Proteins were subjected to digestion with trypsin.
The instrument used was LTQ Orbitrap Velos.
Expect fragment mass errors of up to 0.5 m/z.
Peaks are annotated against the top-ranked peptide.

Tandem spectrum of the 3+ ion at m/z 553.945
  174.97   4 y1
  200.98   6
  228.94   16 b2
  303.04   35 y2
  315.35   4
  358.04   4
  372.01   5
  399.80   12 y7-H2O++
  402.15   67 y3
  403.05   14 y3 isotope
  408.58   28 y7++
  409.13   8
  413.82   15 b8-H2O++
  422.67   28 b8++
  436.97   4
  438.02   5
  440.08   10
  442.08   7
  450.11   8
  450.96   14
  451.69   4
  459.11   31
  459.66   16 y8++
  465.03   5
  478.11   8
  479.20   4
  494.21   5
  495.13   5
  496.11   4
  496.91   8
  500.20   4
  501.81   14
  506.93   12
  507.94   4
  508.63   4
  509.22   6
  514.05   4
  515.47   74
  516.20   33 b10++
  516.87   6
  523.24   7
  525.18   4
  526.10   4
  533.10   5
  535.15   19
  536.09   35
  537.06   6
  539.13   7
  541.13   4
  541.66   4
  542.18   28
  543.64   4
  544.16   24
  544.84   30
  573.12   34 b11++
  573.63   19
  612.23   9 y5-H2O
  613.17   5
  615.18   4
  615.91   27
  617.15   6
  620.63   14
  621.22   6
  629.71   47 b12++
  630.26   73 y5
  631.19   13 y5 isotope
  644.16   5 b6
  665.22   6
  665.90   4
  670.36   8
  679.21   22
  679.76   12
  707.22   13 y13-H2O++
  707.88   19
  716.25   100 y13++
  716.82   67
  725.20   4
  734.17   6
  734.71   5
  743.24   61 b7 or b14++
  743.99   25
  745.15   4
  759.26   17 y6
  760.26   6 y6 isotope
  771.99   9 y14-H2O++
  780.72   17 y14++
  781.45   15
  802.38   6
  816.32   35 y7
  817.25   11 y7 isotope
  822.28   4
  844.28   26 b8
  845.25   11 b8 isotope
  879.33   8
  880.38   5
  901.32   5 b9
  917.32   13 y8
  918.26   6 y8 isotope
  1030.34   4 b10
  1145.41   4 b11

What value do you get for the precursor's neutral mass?
Neutral mass: 1658.813 Da; formula: (m/z − 1.00728) × 3.

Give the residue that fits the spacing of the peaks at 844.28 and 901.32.
Observed 57.04, residue mass 57.02, matched to glycine (G).

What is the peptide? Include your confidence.
VEGKDDVTGEDLVQR (confidence 99%)